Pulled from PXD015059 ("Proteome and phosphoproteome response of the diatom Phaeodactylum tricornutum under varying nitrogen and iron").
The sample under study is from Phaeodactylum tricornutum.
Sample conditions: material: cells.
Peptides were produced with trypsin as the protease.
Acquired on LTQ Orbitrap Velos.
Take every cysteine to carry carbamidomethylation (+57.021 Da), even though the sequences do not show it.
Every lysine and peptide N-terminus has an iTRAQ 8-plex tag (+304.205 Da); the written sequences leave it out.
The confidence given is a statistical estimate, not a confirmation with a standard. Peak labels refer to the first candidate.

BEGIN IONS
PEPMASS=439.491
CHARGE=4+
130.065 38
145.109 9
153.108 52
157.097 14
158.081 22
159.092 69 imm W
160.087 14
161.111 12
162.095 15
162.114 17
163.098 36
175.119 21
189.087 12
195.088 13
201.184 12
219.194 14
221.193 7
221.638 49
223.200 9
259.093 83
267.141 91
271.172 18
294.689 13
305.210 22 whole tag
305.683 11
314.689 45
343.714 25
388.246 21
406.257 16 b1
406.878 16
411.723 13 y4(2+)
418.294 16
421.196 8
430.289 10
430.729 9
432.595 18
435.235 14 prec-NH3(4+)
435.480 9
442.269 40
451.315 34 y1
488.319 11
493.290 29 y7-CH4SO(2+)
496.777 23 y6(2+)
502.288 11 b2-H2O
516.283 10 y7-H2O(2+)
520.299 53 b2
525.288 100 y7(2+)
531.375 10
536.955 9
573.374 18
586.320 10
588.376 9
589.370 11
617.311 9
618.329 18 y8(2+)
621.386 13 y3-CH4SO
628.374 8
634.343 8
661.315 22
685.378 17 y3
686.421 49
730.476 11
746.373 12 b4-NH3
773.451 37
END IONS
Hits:
#1 TNWGIGHSM[Oxidation]K: 99%
Mods: oxidation on M9
Monoisotopic mass: 1753.9395 Da
Share of listed intensity explained: 31%
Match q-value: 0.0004
Taxon: Phaeodactylum tricornutum
Order not shown by the fragments: I5-G6, S8-M9